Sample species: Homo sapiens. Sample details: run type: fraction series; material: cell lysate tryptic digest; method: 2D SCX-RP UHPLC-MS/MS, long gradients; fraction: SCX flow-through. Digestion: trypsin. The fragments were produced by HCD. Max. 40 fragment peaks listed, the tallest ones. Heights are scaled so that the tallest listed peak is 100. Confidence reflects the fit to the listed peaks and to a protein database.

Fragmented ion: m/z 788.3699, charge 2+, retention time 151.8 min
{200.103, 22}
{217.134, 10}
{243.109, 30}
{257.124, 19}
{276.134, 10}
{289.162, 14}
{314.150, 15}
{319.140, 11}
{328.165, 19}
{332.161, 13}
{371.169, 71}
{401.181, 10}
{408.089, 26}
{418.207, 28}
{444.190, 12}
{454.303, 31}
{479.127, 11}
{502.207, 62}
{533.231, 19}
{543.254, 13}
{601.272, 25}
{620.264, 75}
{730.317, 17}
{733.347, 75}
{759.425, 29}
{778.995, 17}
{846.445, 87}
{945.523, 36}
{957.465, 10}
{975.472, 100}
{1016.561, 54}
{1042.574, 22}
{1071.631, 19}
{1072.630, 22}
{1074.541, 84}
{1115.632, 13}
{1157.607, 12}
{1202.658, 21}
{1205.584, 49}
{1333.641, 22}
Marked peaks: b(2) = 243.109 | int QQ = 257.124 | y(2) = 289.162 | b(3) = 371.169 | y(3)-NH3 = 401.181 | y(3) = 418.207 | b(4) = 502.207 | y(4) = 533.231 | b(5) = 601.272 | y(5) = 620.264 | b(6) = 730.317 | y(6) = 733.347 | y(8)-H2O = 957.465 | y(8) = 975.472 | y(9) = 1074.541 | y(10) = 1205.584 | y(11) = 1333.641
Peptide: [+43.0058]-AQQMVEILSDENR - highly likely
Modifications: carbamylation on the N-terminus
Precursor mass error: -6.7 ppm
Species: Homo sapiens
Residues the ladder does not order: A1-Q2, N12-R13